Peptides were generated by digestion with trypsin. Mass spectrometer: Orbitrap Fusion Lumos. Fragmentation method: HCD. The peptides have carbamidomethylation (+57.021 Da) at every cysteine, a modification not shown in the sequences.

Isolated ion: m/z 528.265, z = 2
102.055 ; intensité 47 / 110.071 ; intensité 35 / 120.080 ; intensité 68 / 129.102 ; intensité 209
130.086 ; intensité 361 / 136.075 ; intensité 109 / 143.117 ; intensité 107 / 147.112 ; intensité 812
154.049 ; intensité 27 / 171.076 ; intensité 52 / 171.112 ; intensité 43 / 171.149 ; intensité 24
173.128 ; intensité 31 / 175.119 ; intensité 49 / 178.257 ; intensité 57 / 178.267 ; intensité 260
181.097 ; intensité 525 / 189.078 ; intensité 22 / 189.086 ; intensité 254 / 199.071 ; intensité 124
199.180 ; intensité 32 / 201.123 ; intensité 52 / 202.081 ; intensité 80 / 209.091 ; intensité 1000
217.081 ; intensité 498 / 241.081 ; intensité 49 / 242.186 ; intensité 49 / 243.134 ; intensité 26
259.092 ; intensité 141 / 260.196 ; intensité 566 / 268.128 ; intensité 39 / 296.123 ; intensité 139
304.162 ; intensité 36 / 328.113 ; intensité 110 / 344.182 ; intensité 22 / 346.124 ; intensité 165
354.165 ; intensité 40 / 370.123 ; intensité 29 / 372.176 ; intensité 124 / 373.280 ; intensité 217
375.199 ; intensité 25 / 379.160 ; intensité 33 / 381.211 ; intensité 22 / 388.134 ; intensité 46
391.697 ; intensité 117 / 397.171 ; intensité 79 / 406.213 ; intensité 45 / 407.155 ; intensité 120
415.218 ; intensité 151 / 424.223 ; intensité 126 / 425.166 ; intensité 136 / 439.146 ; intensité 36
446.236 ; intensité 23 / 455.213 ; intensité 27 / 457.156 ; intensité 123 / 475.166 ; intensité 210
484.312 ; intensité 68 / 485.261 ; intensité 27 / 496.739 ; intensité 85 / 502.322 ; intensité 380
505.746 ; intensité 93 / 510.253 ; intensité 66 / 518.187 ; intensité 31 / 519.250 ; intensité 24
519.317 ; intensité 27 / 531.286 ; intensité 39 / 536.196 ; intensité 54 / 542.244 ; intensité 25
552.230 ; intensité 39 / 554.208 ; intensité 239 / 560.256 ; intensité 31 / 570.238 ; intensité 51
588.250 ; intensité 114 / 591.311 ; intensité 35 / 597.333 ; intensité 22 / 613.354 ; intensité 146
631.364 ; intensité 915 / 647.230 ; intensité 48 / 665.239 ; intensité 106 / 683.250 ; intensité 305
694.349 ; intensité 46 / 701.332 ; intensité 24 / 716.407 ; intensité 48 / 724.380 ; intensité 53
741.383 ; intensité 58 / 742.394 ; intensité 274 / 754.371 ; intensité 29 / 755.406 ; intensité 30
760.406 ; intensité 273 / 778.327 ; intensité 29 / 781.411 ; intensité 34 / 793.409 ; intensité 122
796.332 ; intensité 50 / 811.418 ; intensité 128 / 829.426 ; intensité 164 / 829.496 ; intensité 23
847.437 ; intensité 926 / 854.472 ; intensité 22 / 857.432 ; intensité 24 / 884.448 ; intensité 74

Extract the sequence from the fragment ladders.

From precursor m/z 528.265 and charge 2+, the neutral mass comes to 1054.515 Da.

The y-ion series, read from the C-terminus, with a start of 19.018 (water plus a proton):
y1 147.112: +128.094 = K
y2 260.196: +113.084 = L/I
y3 373.280: +113.084 = L/I
y4 502.322: +129.042 = E
y5 631.364: +129.042 = E
y6 760.406: +129.042 = E
y7 847.437: +87.031 = S
Whole peptide (MH+) minus the last y ion: 208.09 = a gap that may be A + H (this step gives no order)

The b series goes from the N-terminus, and its starting value is a proton (1.007):
b2 209.091: +208.084 = a gap that may be A + H (this step gives no order)
b3 296.123: +87.032 = S
b4 425.166: +129.043 = E
b5 554.208: +129.042 = E
b6 683.250: +129.042 = E
b7 796.332: +113.082 = L/I
(MH+ - H2O) less the final b ion: 241.18 = a gap that may be K + L/I (this step gives no order)

Together the steps give {208.084}SEEELLK, with each open stretch written as its mass. L stands for leucine or isoleucine, which have the same mass.

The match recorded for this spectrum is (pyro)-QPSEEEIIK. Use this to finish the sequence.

(pyro)-QP accounts for the 208.084 gap (calc. 208.085).
Calculated mass 1054.518 Da; observed 1054.515 Da.

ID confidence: secure
Annotation: immonium E (102.055); y1-H2O (129.102); y1-NH3 (130.086); y1 (147.112); a2 (181.097); internal-SE-CO (189.086); internal-SE-H2O (199.071); b2 (209.091); internal-SE (217.081); internal-EE-H2O (241.081); y2-H2O (242.186); internal-EI (243.134); internal-EE (259.092); y2 (260.196); a3 (268.128); b3 (296.123); internal-SEE-H2O (328.113); internal-SEE (346.124); internal-EEI-H2O (354.165); internal-EEE-H2O (370.123); internal-EEI (372.176); y3 (373.280); internal-EEE (388.134); a4 (397.171); b4-H2O (407.155); y7-H2O^2 (415.218); y7^2 (424.223); b4 (425.166); internal-SEEE (475.166); y4-H2O (484.312); internal-EEII (485.261); y4 (502.322); b5-H2O (536.196); b5 (554.208); y5-H2O (613.354); y5 (631.364); b6-H2O (665.239); b6 (683.250); y6-H2O (742.394); y6 (760.406); b7-H2O (778.327); b7 (796.332); y7-H2O (829.426); y7 (847.437)